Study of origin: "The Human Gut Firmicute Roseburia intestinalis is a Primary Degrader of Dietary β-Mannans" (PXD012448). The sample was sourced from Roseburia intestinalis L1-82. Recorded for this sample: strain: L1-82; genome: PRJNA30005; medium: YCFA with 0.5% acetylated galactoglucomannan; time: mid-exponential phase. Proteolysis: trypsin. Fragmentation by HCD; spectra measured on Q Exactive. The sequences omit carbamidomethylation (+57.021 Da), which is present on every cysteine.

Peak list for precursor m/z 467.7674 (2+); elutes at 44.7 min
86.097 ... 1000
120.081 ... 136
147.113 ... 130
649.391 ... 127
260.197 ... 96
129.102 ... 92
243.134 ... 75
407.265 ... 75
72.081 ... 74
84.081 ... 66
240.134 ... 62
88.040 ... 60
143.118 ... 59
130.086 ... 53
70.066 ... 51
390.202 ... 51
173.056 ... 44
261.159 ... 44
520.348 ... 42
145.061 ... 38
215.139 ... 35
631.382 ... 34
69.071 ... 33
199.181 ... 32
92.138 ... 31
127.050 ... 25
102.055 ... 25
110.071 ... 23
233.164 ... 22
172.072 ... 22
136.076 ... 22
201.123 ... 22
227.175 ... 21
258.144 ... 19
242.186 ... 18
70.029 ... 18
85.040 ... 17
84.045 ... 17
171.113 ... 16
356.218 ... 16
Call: DGIEIFLK
How sure: almost certain, 99%
Elemental formula: C44H71N9O13; Error: +3.3 ppm; Bonds covered: 6 of 7; Protein's organism: Roseburia intestinalis; Neutral mass: 933.520 Da; Order not shown by the fragments: D1-G2
Assigned peaks:
84.045,imm E-H2O
84.081,imm K-NH3
86.097,imm L/I
88.040,a1
102.055,imm E
120.081,imm F
129.102,y1-H2O
130.086,y1-NH3
143.118,int(GI-CO)
145.061,a2
147.113,y1
171.113,int(GI)
173.056,b2
215.139,int(IE-CO)
233.164,int(IF-CO)
242.186,y2-H2O
243.134,int(IE)
258.144,a3
260.197,y2
261.159,int(IF)
356.218,int(IEI)
390.202,int(EIF)
407.265,y3
520.348,y4
631.382,y5-H2O
649.391,y5